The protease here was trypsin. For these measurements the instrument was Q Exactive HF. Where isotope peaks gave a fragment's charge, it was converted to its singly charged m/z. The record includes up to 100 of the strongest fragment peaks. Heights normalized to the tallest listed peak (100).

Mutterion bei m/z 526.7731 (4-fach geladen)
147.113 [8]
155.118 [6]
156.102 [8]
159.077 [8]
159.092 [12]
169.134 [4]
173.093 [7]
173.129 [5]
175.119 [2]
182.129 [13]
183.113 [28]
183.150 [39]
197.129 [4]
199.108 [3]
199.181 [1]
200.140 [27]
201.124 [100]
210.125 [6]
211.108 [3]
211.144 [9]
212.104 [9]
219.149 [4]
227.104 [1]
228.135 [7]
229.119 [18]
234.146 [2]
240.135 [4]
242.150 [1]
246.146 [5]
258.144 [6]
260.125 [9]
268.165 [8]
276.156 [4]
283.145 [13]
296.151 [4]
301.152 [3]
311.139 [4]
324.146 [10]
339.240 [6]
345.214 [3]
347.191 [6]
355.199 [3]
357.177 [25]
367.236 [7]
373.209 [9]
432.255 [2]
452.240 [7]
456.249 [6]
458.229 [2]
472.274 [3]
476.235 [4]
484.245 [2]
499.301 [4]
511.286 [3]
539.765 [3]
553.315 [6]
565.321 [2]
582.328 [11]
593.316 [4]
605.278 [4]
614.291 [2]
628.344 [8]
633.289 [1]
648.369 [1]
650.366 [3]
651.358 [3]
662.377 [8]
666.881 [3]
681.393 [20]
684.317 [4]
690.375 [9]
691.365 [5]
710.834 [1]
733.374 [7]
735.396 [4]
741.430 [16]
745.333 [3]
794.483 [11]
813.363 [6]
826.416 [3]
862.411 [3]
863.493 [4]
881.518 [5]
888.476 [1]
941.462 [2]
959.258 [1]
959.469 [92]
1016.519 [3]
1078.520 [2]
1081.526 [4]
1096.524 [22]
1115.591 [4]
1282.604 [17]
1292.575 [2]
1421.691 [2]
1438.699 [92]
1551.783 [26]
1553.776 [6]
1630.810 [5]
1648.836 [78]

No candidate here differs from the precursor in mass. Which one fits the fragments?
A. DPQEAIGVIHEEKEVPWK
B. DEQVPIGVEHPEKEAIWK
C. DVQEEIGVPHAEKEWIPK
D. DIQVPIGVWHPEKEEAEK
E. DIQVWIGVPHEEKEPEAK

Pick D, DIQVPIGVWHPEKEEAEK.

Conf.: 99%
Annotated peaks: 147.11 (y1); 159.09 (W immonium); 169.13 (VP-CO internal); 183.15 (PI-CO internal); 197.13 (VP internal); 199.11 (PE-CO internal); 200.14 (QV-CO internal); 201.12 (a2); 211.11 (b2-H2O); 211.14 (PI internal); 227.10 (PE internal); 228.14 (QV internal); 229.12 (b2); 242.15 (IQ internal); 258.14 (y2-H2O); 268.17 (PIG internal); 276.16 (y2); 296.15 (WH-CO internal); 324.15 (WH internal); 347.19 (y3); 355.20 (PEK internal); 357.18 (b3); 367.24 (VPIG internal); 456.25 (b4); 458.23 (y4-H2O); 476.24 (y4); 484.25 (PEKE internal); 539.77 (y9-H2O++); 553.32 (PIGVW internal); 605.28 (y5); 633.29 (y10-NH3++); 648.37 (b6-H2O); 684.32 (PEKEEA internal); 690.38 (PIGVWH internal); 733.37 (y6); 862.41 (y7); 941.46 (y8-H2O); 959.47 (y8); 1078.52 (y9-H2O); 1096.52 (y9); 1282.60 (y10); 1438.70 (y12); 1551.78 (y13); 1630.81 (y14-H2O); 1648.84 (y14)